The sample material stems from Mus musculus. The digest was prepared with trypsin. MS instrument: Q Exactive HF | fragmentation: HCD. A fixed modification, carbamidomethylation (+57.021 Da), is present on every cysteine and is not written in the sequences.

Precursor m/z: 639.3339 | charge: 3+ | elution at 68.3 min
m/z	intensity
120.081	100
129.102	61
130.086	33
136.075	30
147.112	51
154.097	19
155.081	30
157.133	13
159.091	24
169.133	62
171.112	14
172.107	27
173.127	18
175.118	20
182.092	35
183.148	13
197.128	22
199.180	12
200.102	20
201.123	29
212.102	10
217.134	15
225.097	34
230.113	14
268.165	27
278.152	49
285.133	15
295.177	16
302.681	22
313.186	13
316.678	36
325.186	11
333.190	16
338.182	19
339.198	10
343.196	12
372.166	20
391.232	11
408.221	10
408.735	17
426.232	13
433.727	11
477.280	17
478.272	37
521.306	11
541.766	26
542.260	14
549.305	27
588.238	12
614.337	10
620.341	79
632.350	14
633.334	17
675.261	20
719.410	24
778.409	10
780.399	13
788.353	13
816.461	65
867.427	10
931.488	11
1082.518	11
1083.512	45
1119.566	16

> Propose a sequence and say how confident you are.
QAILSHFSTDPVAASIMK
Confidence: secure, 99%

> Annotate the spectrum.
120.081 (Imm-F) | 620.341 (y6) | 816.461 (y8) | 169.133 (int(PV-CO)) | 129.102 (y1-H2O) | 147.112 (y1) | 278.152 (y2) | 1083.512 (b10-NH3) | 478.272 (y4) | 316.678 (b6-H2O(2+)) | 182.092 (b2-H2O) | 225.097 (int(SH)) | 130.086 (y1-NH3) | 201.123 (int(LS)) | 172.107 (a2) | 268.165 (int(PVA)) | 549.305 (y5) | 541.766 (b10-H2O(2+)) | 719.410 (y7) | 197.128 (int(PV)) | 372.166 (int(SHF)) | 200.102 (b2) | 338.182 (int(LSH)) | 173.127 (int(LS-CO)) | 408.735 (y8(2+)) | 633.334 (parent-H2O(3+)) | 1119.566 (y11) | 295.177 (b3-H2O) | 285.133 (int(HF)) | 230.113 (int(AAS)) | 542.260 (b10-NH3(2+)) | 171.112 (int(VA)) | 632.350 (b6-H2O) | 313.186 (b3) | 780.399 (b7-NH3) | 426.232 (int(PVAAS)) | 343.196 (int(AASI)) | 433.727 (b8-H2O(2+)) | 931.488 (y9) | 1082.518 (b10-H2O) | 391.232 (y3) | 867.427 (b8-NH3) | 212.102 (int(AAS-H2O))

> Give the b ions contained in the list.
b2 and b3.

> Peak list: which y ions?
y1, y2, y3, y4, y5, y6, y7, y8, y9 and y11.

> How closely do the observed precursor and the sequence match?
Referenced to the computed m/z of 639.3364, the error is -3.9 ppm.